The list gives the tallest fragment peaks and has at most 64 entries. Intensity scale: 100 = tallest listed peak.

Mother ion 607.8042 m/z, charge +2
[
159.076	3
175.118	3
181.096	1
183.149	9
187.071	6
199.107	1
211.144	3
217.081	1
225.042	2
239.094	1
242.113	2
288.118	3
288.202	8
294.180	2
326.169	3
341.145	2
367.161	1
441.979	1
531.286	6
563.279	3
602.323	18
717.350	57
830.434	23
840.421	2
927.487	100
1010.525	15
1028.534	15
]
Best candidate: ADTPIDANEIR
Assignment confidence: 99%
Chemical formula: C50H83N15O20
Theoretical neutral mass: 1213.5939 Da
Mass error: -0.0 ppm
Bond coverage: 8 of 10
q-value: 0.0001
Order not shown by the fragments: A1-D2, N8-E9
Fragment annotation: 175.118 [y1], 288.202 [y2], 531.286 [y4], 602.323 [y5], 717.350 [y6], 830.434 [y7], 927.487 [y8], 1028.534 [y9], 187.071 [b2], 288.118 [b3], 1010.525 [y9-H2O], 563.279 [y10-H2O++], 367.161 [b4-H2O], 159.076 [a2], 181.096 [TP-H2O internal], 183.149 [PI-CO internal], 199.107 [TP internal], 211.144 [PI internal], 217.081 [DT internal], 326.169 [PID internal]

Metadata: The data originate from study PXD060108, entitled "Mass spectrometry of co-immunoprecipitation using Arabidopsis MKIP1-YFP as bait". In terms of species, the sample is from Arabidopsis thaliana. Conditions of this sample: strain: Col-0; extract: anti-YFP co-immunoprecipitate. enzyme=trypsin. The instrument in this experiment was Q Exactive. Note that fragments of known charge are reported as if singly charged.